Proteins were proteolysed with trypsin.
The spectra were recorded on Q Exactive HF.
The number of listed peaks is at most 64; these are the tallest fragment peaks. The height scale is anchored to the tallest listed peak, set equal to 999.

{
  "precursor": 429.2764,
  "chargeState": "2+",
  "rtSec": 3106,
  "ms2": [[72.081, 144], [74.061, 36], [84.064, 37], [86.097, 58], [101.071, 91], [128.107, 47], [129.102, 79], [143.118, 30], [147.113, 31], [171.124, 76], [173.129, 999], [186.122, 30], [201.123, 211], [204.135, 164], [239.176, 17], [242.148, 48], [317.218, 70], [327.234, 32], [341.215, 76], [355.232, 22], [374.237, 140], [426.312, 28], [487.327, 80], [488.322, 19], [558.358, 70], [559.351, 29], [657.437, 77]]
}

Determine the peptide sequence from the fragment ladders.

For the precursor at m/z 429.2764 in charge state 2+, the neutral mass is 856.538 Da.

y series | from C-terminus | start H2O + H+ (19.018):
y1 147.113: +128.095 = K
y2 204.135: +57.022 = G
y3 317.218: +113.083 = L/I
y4 374.237: +57.019 = G
y5 487.327: +113.090 = L/I
y6 558.358: +71.031 = A
y7 657.437: +99.079 = V
Last y -> MH+ (whole peptide): 200.11 = possibly L/I + S, or T + V

Combined: (200.11 Da)VALGLGK. These steps give only the mass of each gap. Mass does not tell L from I, so L stands for either.

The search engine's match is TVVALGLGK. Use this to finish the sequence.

200.11: TV, 200.116 by calculation
Whole peptide: calculated 856.538 Da, measured 856.538.

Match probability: 99%
Assigned peaks: 173.129 is a2; 201.123 is b2; 204.135 is y2; 72.081 is immonium V; 374.237 is y4; 487.327 is y5; 129.102 is y1-H2O; 657.437 is y7; 317.218 is y3; 558.358 is y6; 86.097 is immonium L/I; 242.148 is internal ALG; 74.061 is a1; 147.113 is y1; 186.122 is y2-H2O; 355.232 is internal ALGL